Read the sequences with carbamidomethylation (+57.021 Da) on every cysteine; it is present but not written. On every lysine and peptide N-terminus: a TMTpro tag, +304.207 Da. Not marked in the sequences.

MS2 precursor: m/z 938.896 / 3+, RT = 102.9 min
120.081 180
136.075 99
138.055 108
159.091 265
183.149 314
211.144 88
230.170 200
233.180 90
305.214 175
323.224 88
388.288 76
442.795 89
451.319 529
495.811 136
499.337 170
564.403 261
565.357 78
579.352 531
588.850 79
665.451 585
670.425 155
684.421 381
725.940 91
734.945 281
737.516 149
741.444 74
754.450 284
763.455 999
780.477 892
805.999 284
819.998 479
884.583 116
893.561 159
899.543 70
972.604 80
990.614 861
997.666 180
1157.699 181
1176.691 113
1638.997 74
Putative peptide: KFICPLTGLWPIN(deam)TLK
Probability: 99%
Mods: deamidation on N13
Elemental formula: C115[13C]21H219N23[15N]6O31S
Bond coverage: 14 of 15
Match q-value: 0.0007
Source protein: Beta-2-glycoprotein 1 (APOH, P02749)
Residues: 63-78
Organism: Homo sapiens
Observed mass: 2813.666 Da
Peak identities:
120.081 180 F immonium
136.075 99 ?
138.055 108 ?
159.091 265 W immonium
183.149 314 internal PL-CO
211.144 88 internal PL
230.170 200 ?
233.180 90 ?
305.214 175 cleaved tag
323.224 88 ?
388.288 76 ?
442.795 89 b2^2
451.319 529 y1
495.811 136 y6^2
499.337 170 b3^2
564.403 261 y2
565.357 78 ?
579.352 531 b4^2
588.850 79 y7^2
665.451 585 y3
670.425 155 ?
684.421 381 b6^2
725.940 91 b7-H2O^2
734.945 281 b7^2
737.516 149 b1
741.444 74 ?
754.450 284 b8-H2O^2
763.455 999 b8^2
780.477 892 y4
805.999 284 ?
819.998 479 b9^2
884.583 116 b2
893.561 159 y5
899.543 70 ?
972.604 80 y6-H2O
990.614 861 y6
997.666 180 b3
1157.699 181 b4
1176.691 113 y7
1638.997 74 b9

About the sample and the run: This one is from Homo sapiens. Proteins were proteolysed with trypsin. Acquisition: HCD on Orbitrap Exploris 480.